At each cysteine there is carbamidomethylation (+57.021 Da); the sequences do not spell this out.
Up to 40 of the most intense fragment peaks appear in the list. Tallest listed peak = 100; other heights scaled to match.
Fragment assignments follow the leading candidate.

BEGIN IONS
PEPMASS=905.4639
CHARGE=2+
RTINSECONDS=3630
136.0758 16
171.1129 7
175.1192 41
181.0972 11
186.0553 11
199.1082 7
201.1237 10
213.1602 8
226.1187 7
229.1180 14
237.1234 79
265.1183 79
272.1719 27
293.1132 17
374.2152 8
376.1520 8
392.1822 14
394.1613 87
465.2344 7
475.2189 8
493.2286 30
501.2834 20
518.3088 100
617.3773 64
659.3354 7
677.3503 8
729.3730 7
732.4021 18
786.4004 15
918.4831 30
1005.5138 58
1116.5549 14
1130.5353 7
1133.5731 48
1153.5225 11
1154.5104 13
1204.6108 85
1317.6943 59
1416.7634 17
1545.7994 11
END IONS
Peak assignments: 175.1192 -> y1, 518.3088 -> y4, 617.3773 -> y5, 732.4021 -> y6, 918.4831 -> y7, 1005.5138 -> y8, 1133.5731 -> y9, 1204.6108 -> y10, 1317.6943 -> y11, 1416.7634 -> y12, 1545.7994 -> y13, 265.1183 -> b2, 394.1613 -> b3, 493.2286 -> b4, 677.3503 -> b6, 501.2834 -> y4-17, 1116.5549 -> y9-17, 376.1520 -> b3-18, 475.2189 -> b4-18, 659.3354 -> b6-18, 237.1234 -> a2, 465.2344 -> a4, 201.1237 -> internal EV-28, 213.1602 -> internal VL, 229.1180 -> internal EV, 293.1132 -> internal YE, 392.1822 -> internal YEV, 136.0758 -> imm Y
Proposed sequence: TYEVLAQSWDVPFVR
ID confidence: very strong, 99%
Other contenders: nothing close
Mods: none | Chemical formula: C85H124N20O24 | Bond coverage: 11 of 14 | Protein match: Ferrochelatase (hemH, Q1DC34) | Residues: 146-160 | Measured neutral mass: 1808.913 Da | Stretches of unproven order: T1-Y2, P12-V14

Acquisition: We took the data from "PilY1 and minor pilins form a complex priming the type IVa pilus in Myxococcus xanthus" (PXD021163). organism=Myxococcus xanthus DK 1622. Sample details: strain: DK1622 derivative. Cleaved with trypsin. What were the spectra measured on? Q Exactive.